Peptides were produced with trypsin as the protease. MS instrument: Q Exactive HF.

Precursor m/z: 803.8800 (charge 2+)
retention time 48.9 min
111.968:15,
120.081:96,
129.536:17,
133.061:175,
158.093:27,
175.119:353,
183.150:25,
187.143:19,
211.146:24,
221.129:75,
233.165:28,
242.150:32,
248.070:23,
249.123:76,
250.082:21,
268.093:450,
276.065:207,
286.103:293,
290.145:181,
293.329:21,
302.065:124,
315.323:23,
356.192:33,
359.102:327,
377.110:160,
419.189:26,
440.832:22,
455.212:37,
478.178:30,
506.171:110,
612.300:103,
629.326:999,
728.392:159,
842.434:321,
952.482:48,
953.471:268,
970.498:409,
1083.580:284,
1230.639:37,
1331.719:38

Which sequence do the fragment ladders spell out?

The precursor at m/z 803.8800, charge 2+, has a neutral mass of 1605.745 Da.

The y-ion series, read from the C-terminus, with a start of 19.018 (water plus a proton):
y1 175.119: +156.101 = R
y2 290.145: +115.026 = D
y3 419.189: +129.044 = E
y5 629.326: +210.137 = possibly L/I + P
y6 728.392: +99.066 = V
y7 842.434: +114.042 = N
y8 970.498: +128.064 = Q
y9 1083.580: +113.082 = L/I
y10 1230.639: +147.059 = F
What is left from the last y ion to MH+: 376.11 = a stretch of undetermined residues

From a start of one proton (1.007), the b ions read from the N-terminal end:
b2 276.065: +275.058 = possibly C(+57.02) + D
b3 377.110: +101.045 = T

That gives [275.058 Da]TFLQNV[210.137 Da]EDR; these steps do not settle the rest. L is written for L/I.

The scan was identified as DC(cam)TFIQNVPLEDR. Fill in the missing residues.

275.058 = DC(cam) (calculated 275.058)
210.137 = PL (calculated 210.137)
Whole peptide: calculated 1605.746 Da, measured 1605.745.

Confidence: 99%
What each peak is: 175.119 (y1), 290.145 (y2), 419.189 (y3), 629.326 (y5), 728.392 (y6), 842.434 (y7), 970.498 (y8), 1083.580 (y9), 1230.639 (y10), 276.065 (b2), 377.110 (b3), 158.093 (y1-17), 612.300 (y5-17), 356.192 (y6-17^2+), 952.482 (y8-18), 953.471 (y8-17), 359.102 (b3-18), 506.171 (b4-18), 248.070 (a2), 183.150 (int(PL-28)), 211.146 (int(PL)), 221.129 (int(TF-28)), 242.150 (int(IQ)), 249.123 (int(TF)), 455.212 (int(PLED)), 120.081 (immonium F)